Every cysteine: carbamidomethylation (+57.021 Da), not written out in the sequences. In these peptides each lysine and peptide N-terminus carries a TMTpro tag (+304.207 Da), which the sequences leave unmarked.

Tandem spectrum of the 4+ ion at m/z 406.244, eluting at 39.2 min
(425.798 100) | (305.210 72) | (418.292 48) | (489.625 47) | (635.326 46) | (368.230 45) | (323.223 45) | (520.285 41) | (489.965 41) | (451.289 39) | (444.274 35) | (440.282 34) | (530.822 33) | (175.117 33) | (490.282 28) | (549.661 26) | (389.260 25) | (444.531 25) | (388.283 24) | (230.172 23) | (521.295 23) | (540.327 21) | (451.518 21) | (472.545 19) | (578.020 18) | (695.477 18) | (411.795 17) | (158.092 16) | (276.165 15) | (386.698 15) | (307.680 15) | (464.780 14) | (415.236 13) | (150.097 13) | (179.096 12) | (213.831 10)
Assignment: LKHDMLTR, firm, 99%
Mods: only the fixed ones
Elemental formula: C59[13C]14H126N16[15N]4O18S
Monoisotopic mass: 1620.9631 Da
Intensity explained: 40%
Neutral mass: 1620.947 Da
Stretches of unproven order: M5-L6
Annotated peaks: b2++ (425.798), whole tag (305.210), b1 (418.292), y5 (635.326), b4+++ (368.230), y4 (520.285), y1 (175.117), y1-NH3 (158.092), y2 (276.165), y6++ (386.698)

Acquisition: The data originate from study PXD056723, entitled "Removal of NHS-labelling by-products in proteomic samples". Species listed for the study: Homo sapiens and Bos taurus. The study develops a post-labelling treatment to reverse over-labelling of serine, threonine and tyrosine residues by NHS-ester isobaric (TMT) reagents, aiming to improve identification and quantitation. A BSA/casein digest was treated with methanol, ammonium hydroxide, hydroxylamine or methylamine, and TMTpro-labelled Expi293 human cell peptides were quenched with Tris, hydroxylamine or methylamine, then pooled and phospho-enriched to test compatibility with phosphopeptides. Tryptic digests labelled with TMTpro, quenched/treated with Tris, hydroxylamine or methylamine (or methanol, ammonium hydroxide for protein mix, 3 h); channels pooled and phosphopeptides enriched with magnetic Zr IMAC beads; LC-MS/MS on Orbitrap Ascend. Sample conditions: strain: Expi293; material: cell line tryptic peptides; treatment: Tris quench. Enzymatic digestion was performed using trypsin. For these measurements the instrument was Orbitrap Ascend and fragmentation was done by HCD.